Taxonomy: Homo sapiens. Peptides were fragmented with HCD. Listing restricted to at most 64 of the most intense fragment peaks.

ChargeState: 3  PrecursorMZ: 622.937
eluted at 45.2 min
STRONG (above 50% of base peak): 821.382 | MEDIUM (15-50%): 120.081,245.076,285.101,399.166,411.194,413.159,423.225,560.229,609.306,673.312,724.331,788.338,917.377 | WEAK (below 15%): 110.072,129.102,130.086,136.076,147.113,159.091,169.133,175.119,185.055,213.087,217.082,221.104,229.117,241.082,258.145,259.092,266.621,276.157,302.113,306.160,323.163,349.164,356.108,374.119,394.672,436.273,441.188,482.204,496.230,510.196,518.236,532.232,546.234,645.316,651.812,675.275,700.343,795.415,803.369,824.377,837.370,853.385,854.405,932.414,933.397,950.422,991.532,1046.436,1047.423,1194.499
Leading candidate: M(ox)HQFIDEEPDWFEK
Probability correct: 99%
Bond coverage: 12 of 13; Protein: Interleukin-17 receptor D (IL17RD, Q8NFM7); Observed mass: 1865.789 Da
Interpreted peaks: 110.07: imm(H) | 120.08: imm(F) | 129.10: y1-H2O | 130.09: y1-NH3 | 147.11: y1 | 159.09: imm(W) | 213.09: int PD | 217.08: int DE-CO | 221.10: b2-CH4SO | 229.12: int ID | 241.08: int EE-H2O | 245.08: int DE | 258.15: y2-H2O | 259.09: int EE | 276.16: y2 | 285.10: b2 | 302.11: int DW | 349.16: b3-CH4SO | 356.11: int DEE-H2O | 374.12: int DEE | 394.67: b6^2 | 399.17: int PDW | 411.19: y6^2 | 413.16: b3 | 423.23: y3 | 496.23: b4-CH4SO | 532.23: a4 | 546.23: int PDWF | 560.23: b4 | 609.31: y4 | 645.32: a5 | 673.31: b5 | 675.28: int PDWFE | 724.33: y5 | 788.34: b6 | 803.37: y6-H2O | 821.38: y6 | 853.39: b7-CH4SO | 917.38: b7 | 932.41: y7-H2O | 933.40: y7-NH3 | 950.42: y7 | 1046.44: b8 | 1194.50: y9